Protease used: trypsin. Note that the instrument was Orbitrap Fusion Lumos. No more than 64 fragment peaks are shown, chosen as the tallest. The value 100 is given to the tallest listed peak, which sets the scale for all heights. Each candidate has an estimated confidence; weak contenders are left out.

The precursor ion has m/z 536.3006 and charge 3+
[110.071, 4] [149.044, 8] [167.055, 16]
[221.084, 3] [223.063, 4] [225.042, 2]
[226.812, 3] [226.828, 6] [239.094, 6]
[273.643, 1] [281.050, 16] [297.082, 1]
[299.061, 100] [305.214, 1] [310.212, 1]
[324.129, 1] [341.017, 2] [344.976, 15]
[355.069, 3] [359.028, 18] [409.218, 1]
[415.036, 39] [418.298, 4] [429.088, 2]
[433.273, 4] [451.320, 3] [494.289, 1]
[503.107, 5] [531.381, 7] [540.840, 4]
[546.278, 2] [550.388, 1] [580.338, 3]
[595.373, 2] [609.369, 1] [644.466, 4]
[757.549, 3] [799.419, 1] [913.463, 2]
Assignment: (+304.21)-ILILHADHEQN - fair
Annotation: 531.381 (b2); 110.071 (H immonium); 644.466 (b3); 540.840 (b7 2+); 418.298 (b1); 757.549 (b4); 305.214 (whole tag); 609.369 (b8 2+)